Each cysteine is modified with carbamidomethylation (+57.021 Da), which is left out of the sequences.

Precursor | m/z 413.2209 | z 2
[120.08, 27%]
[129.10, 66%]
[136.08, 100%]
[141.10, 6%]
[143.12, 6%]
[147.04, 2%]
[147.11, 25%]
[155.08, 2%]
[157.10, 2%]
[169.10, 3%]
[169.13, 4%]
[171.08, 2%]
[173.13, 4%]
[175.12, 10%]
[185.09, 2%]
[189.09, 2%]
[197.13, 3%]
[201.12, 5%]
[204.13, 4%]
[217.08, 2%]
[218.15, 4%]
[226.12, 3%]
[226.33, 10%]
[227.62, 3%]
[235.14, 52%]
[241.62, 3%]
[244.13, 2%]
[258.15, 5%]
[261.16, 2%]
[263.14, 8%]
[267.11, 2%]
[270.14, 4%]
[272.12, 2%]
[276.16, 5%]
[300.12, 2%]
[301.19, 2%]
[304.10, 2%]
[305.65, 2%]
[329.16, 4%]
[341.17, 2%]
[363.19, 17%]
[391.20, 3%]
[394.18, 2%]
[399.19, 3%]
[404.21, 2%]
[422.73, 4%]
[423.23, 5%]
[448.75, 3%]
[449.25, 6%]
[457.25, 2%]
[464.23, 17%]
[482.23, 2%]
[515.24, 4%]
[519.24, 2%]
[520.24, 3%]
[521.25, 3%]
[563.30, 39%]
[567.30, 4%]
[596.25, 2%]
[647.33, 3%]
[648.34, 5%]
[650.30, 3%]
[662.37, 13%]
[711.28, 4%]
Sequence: YVVTSEK, very high, 99%
Modifications: none; Molecular formula: C37H60N8O13; Precursor neutral mass: 824.427 Da
Fragment matches: 147.11 is y1 | 276.16 is y2 | 363.19 is y3 | 464.23 is y4 | 563.30 is y5 | 662.37 is y6 | 263.14 is b2 | 129.10 is y1-H2O | 258.15 is y2-H2O | 235.14 is a2 | 404.21 is prec-H2O++ | 171.08 is internal TS-H2O | 173.13 is internal VT-CO | 189.09 is internal TS | 201.12 is internal VT | 217.08 is internal SE | 136.08 is imm(Y)

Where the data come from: The sample was sourced from Rattus norvegicus. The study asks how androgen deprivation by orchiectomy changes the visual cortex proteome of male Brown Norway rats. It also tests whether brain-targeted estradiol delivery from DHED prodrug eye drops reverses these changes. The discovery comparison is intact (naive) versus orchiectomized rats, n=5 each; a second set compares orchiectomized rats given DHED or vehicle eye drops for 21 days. Recorded for this sample: strain: Brown Norway; material: visual cortex; treatment: orchiectomy. Digestion protease: trypsin. Instrument = Orbitrap Exploris 480.